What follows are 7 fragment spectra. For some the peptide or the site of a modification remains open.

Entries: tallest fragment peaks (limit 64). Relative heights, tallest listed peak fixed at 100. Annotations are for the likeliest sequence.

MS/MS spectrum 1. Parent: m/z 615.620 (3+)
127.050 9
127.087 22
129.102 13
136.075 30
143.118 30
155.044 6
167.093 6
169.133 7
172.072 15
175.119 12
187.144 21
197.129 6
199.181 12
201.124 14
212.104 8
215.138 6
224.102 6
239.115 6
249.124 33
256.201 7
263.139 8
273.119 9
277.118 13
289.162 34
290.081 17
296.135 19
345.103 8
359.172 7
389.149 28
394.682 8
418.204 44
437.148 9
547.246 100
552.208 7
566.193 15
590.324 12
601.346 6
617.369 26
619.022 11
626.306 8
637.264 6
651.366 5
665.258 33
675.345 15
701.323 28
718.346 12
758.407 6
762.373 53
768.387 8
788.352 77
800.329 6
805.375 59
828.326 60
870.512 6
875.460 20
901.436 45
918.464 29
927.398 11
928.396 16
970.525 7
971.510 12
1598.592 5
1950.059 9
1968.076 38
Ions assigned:
y1: 175.119
y3: 289.162
y4: 418.204
y5: 547.246
y6: 718.346
y7: 805.375
y8: 918.464
b2: 277.118
b3: 437.148
b4: 566.193
b5: 665.258
b6: 828.326
b7: 927.398
y6-NH3: 701.323
y7-NH3: 788.352
y7-NH3^2+: 394.682
y8-NH3: 901.436
a2: 249.124
a5: 637.264
a6: 800.329
int(LS): 201.124
int(VY): 263.139
int(EC(+57.02)): 290.081
int(C(+57.02)EV): 389.149
int(C(+57.02)EVY): 552.208
imm(Y): 136.075
Suggested sequence: FEC(+57.02)EVYVLSK(+43.01)EEGGR
Reliability: 0.90
Runners-up: none
Matched intensity: 60%
Bonds covered: 12 of 14
Measured neutral mass: 1843.838 Da
Residues the ladder does not order: F1-E2

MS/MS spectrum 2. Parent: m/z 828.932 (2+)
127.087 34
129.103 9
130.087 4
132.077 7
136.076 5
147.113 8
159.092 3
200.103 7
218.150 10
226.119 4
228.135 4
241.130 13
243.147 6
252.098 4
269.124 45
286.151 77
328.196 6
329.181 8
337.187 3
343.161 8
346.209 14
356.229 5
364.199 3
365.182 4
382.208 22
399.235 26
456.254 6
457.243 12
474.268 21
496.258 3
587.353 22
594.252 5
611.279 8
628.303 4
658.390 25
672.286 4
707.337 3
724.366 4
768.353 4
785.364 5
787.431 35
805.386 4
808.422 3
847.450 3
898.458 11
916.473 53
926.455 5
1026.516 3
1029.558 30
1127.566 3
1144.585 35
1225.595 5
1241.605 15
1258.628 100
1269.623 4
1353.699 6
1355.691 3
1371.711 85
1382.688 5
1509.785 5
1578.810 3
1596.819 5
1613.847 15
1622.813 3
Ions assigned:
y1: 147.113
y2: 218.150
y3: 346.209
y4: 474.268
y5: 587.353
y6: 658.390
y7: 787.431
y8: 916.473
y9: 1029.558
y10: 1144.585
y11: 1258.628
y12: 1371.711
b2: 286.151
b3: 399.235
b5: 628.303
y1-H2O: 129.103
y1-NH3: 130.087
y3-H2O: 328.196
y3-NH3: 329.181
y4-H2O: 456.254
y4-NH3: 457.243
y8-H2O: 898.458
y10-NH3: 1127.566
y11-NH3: 1241.605
y12-H2O: 1353.699
b2-NH3: 269.124
b3-NH3: 382.208
b5-NH3: 611.279
b6-NH3: 724.366
int(QA): 200.103
int(LN): 228.135
int(LND): 343.161
Suggested sequence: NK(+43.01)LNDLEEALQQAK
Reliability: 0.90
Runners-up: none
Matched intensity: 80%
Bonds covered: 12 of 13
Measured neutral mass: 1655.849 Da
Residues the ladder does not order: N1-K2

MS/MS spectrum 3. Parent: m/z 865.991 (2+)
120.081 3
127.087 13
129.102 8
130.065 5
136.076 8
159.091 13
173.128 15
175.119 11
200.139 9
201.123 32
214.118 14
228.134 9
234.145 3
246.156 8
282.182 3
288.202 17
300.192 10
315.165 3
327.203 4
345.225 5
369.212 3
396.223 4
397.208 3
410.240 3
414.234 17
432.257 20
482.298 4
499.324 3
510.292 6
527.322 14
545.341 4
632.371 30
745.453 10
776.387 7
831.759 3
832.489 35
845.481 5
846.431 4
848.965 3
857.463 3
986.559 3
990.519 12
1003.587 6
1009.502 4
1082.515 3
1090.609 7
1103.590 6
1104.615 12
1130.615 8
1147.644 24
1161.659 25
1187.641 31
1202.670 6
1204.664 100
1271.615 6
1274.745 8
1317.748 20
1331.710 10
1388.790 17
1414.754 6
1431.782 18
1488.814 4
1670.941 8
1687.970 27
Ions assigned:
y1: 175.119
y2: 246.156
y3: 345.225
y4: 432.257
y5: 545.341
y6: 632.371
y7: 745.453
y8: 832.489
y9: 1003.587
y11: 1147.644
y12: 1204.664
y13: 1317.748
y14: 1431.782
b2: 201.123
b3: 300.192
b4: 414.234
b5: 527.322
y9-NH3: 986.559
y11-NH3: 1130.615
y12-NH3: 1187.641
y14-NH3: 1414.754
b3-H2O: 282.182
b4-H2O: 396.223
b4-NH3: 397.208
b5-NH3: 510.292
a2: 173.128
a5: 499.324
int(NL-CO): 200.139
int(VN): 214.118
int(NL): 228.134
int(LGGS): 315.165
int(LVN): 327.203
Suggested sequence: SLVNLGGSK(+43.01)SISISVAR
Reliability: 0.90
Runners-up: none
Matched intensity: 65%
Bonds covered: 14 of 16
Measured neutral mass: 1729.967 Da
Residues the ladder does not order: S1-L2, G7-S8

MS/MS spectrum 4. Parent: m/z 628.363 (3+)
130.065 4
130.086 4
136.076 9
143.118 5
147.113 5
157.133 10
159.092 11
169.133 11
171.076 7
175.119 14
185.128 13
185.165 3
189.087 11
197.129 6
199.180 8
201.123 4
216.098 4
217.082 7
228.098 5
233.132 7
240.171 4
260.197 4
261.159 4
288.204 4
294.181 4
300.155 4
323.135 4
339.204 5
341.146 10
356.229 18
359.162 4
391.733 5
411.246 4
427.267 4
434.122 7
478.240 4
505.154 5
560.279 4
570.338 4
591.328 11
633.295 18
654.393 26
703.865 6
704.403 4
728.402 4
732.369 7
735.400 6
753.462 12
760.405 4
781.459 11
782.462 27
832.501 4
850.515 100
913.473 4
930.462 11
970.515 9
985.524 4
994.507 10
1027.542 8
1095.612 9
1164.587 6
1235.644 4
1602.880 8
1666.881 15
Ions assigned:
y1: 147.113
y2: 260.197
y6: 654.393
y7: 753.462
y8: 850.515
y11: 1095.612
b2: 185.128
b3: 356.229
y1-NH3: 130.086
y8-H2O: 832.501
b3-NH3: 339.204
a2: 157.133
int(AK(+43.01)IA): 427.267
int(PVGSH): 478.240
int(PVGSHI): 591.328
Suggested sequence: IAK(+43.01)IAFTGSTPVGSHILK
Reliability: 0.40
Runners-up: none
Measured neutral mass: 1882.067 Da

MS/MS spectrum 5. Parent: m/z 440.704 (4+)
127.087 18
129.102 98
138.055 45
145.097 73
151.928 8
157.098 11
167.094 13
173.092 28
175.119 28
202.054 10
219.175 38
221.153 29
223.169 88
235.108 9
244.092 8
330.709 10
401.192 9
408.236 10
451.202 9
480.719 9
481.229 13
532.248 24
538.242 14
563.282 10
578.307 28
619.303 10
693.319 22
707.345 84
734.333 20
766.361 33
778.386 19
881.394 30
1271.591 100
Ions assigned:
y1: 175.119
y6: 532.248
y8: 766.361
y10^2+: 538.242
y12: 1271.591
y13^2+: 693.319
b2: 157.098
a2: 129.102
int(GGE): 244.092
Suggested sequence: GVAM(+15.99)NPVDH(+57.02)PHGGGEGR
Reliability: 0.60
Runners-up: GVAM(+15.99)NPVD(+57.02)HPHGGGEGR, probability 0.10
Measured neutral mass: 1758.787 Da

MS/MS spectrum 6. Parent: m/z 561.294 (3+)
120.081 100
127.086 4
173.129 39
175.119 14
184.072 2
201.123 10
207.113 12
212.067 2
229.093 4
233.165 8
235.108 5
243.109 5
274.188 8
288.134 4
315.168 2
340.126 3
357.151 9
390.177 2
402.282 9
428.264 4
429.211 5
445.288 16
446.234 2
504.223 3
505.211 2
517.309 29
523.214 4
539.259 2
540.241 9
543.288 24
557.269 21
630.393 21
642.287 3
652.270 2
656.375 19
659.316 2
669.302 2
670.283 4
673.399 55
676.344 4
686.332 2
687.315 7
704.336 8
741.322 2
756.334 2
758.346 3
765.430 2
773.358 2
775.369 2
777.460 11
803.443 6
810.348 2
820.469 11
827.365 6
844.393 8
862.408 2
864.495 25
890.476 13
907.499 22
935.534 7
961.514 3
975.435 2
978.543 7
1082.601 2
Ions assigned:
y1: 175.119
y2: 274.188
y3: 445.288
y5: 673.399
y6: 820.469
y7: 907.499
y8: 978.543
b2: 201.123
b3: 315.168
b4: 429.211
b5: 557.269
b6: 704.336
b7: 775.369
b8: 862.408
y3-NH3: 428.264
y4-NH3: 543.288
y5-NH3: 656.375
y6-NH3: 803.443
y7-NH3: 890.476
y8-NH3: 961.514
b5-H2O: 539.259
b5-NH3: 540.241
b6-H2O: 686.332
b6-NH3: 687.315
b7-NH3: 758.346
b8-H2O: 844.393
a2: 173.129
a6: 676.344
int(SF-CO): 207.113
int(NN): 229.093
int(SF): 235.108
int(NQ): 243.109
int(NNQ): 357.151
int(NQF): 390.177
int(NNQF): 504.223
imm(F): 120.081
Suggested sequence: SLNNQFASFIDK(+43.01)VR
Reliability: 0.90
Runners-up: none
Matched intensity: 74%
Bonds covered: 11 of 13
Measured neutral mass: 1680.860 Da
Residues the ladder does not order: S1-L2, I10-D11

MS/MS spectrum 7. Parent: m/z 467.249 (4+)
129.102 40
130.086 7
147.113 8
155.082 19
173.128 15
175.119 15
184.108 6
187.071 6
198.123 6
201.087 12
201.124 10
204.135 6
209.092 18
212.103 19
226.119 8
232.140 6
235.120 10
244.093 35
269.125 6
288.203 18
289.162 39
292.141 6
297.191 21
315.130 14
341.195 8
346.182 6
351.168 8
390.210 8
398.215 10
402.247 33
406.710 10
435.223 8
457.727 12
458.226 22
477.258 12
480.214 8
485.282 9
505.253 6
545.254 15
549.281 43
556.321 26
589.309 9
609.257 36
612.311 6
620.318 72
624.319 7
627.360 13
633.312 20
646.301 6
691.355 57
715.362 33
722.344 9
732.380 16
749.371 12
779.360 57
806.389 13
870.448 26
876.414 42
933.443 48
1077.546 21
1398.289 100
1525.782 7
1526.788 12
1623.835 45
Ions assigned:
y1: 147.113
y2: 204.135
y3: 398.215
y5: 612.311
y6: 749.371
y7: 806.389
y10: 1077.546
y14: 1526.788
y15: 1623.835
b4: 477.258
y1-H2O: 129.102
y1-NH3: 130.086
b2-NH3: 226.119
Suggested sequence: NKPHVNVGTIGHVDH(+57.02)GK
Reliability: 0.25
Runners-up: NKPHVNVGTIGHVD(+57.02)HGK, probability 0.15
Measured neutral mass: 1864.967 Da

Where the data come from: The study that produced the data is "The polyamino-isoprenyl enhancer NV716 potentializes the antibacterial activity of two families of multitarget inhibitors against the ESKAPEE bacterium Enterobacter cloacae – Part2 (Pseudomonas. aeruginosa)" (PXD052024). Sample: Pseudomonas aeruginosa BWHPSA046. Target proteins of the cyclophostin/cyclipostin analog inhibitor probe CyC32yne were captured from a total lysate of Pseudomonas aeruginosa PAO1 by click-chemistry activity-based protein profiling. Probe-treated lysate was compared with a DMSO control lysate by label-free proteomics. Digested with trypsin. The instrument in this experiment was Q Exactive Plus. Multiply charged fragments may be listed at their singly charged m/z, since the data were charge-deconvoluted.